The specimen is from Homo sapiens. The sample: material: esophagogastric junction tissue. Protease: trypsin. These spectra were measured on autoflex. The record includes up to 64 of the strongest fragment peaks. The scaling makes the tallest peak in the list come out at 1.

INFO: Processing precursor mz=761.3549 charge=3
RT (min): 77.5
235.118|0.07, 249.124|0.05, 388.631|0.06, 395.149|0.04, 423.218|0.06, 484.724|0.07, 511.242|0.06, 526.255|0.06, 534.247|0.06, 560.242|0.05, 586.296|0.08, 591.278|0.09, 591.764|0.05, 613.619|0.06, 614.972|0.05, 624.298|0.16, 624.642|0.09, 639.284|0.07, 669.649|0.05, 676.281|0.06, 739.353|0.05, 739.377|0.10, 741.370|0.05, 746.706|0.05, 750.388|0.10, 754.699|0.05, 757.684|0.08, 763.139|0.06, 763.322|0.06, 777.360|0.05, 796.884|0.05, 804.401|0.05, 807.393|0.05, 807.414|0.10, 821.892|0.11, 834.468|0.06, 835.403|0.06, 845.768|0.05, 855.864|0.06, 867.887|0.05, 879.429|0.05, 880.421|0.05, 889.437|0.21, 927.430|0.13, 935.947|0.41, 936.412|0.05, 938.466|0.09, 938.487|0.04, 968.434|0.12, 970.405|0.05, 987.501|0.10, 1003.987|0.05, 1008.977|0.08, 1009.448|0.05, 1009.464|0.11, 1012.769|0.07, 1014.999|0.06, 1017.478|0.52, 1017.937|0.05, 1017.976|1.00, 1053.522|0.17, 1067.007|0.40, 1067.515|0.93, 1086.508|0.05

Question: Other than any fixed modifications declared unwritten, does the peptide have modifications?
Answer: Yes. On the peptide: carbamidomethylation on C1.

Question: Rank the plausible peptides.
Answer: C(cam)PHPLTFDVNNPLHLDYVM 99%

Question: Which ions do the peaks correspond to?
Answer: {"249.124": "y2", "777.360": "y6", "987.501": "y8", "395.149": "b3", "968.434": "b8", "484.724": "b8++", "1067.515": "b9", "534.247": "b9++", "591.278": "b10++", "821.892": "b14++", "935.947": "b16++", "1017.478": "b17++", "1067.007": "b18++", "1003.987": "y17-H2O++", "835.403": "b7-H2O", "639.284": "b11-H2O++", "927.430": "b16-NH3++", "1008.977": "b17-NH3++", "235.118": "int PH", "739.377": "int PLHLDY", "1017.976": "b17++ iso1"}

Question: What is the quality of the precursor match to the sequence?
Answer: The deviation from the calculated m/z of 761.3626 is -10.1 ppm.

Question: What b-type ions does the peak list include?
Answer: b3, b8, b9, b10, b14, b16, b17 and b18.